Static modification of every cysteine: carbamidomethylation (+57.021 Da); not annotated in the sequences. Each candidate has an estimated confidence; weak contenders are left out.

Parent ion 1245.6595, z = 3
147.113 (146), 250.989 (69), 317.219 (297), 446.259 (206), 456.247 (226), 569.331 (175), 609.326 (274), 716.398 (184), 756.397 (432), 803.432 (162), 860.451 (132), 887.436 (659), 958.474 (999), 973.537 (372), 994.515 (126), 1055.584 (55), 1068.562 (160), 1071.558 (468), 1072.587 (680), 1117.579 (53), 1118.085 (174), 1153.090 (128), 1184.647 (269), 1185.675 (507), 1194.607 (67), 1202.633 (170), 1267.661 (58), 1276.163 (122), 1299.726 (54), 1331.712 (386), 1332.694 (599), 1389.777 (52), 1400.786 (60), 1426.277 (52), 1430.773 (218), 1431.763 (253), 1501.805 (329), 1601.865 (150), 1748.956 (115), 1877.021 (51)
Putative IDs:
* NVELLFSGLVINTAGEMAGAFVAVFLLAMFYEGLK	99%
Elemental formula: C176H272N38O47S2; Precursor error: +1.7 ppm; Explained intensity: 68%; Bond coverage: 21 of 34; Protein: High affinity copper uptake protein 1 (SLC31A1, O15431); Residues: 53-87; Observed mass: 3733.957 Da; Residues the ladder does not order: N1-L4, V10-I11, A14-V22, G33-L34
Peak labels: 147.113 is y1, 317.219 is y3, 446.259 is y4, 456.247 is b4, 569.331 is b5, 609.326 is y5, 716.398 is b6, 756.397 is y6, 803.432 is b7, 860.451 is b8, 887.436 is y7, 958.474 is y8, 973.537 is b9, 1055.584 is b10-17, 1071.558 is y9, 1184.647 is y10, 1185.675 is b11, 1299.726 is b12, 1331.712 is y11, 1400.786 is b13, 1430.773 is y12, 1501.805 is y13

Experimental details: The sample was sourced from Homo sapiens. The proteins underwent trypsin digestion. Fragmentation by HCD.